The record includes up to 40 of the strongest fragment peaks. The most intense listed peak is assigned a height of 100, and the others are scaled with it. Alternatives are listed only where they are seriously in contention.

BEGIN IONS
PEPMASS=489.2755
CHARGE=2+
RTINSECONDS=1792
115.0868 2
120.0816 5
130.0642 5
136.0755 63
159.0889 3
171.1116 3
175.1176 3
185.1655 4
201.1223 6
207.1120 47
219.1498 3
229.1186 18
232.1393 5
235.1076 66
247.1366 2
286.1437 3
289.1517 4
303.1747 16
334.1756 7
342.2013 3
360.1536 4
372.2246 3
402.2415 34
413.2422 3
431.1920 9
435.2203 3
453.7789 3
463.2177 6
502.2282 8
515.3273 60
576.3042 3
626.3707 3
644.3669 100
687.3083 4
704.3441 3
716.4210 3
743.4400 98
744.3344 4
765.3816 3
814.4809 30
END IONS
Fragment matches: y1 +R at 175.1176 | y2 +G at 232.1393 | y3 +A at 303.1747 | y4 +V at 402.2415 | y5 +L at 515.3273 | y6 +E at 644.3669 | y7 +V at 743.4400 | y7++ at 372.2246 | y8 +A at 814.4809 | b2 +YA at 235.1076 | b3 +V at 334.1756 | b4 +E at 463.2177 | b5 +L at 576.3042 | y6-H2O at 626.3707 | a2 at 207.1120 | a4 at 435.2203 | internal AV at 171.1116 | internal VE-CO at 201.1223 | internal VE at 229.1186 | internal VEL at 342.2013 | Y immonium at 136.0755
Candidate: YAVELVAGR
Reliability: 99%
Lower-ranked matches: none
Mods: none; Monoisotopic mass: 976.5342 Da; Precursor mass error: +2.3 ppm; Intensity explained: 88%; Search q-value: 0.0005; Observed mass: 976.536 Da; Residues whose order the peaks leave open: none

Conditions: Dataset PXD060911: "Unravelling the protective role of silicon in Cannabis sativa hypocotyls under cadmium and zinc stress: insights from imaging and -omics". Origin (species): Cannabis sativa. The sample was digested using trypsin. Mass spectrometer TripleTOF 6600, fragmentation CID.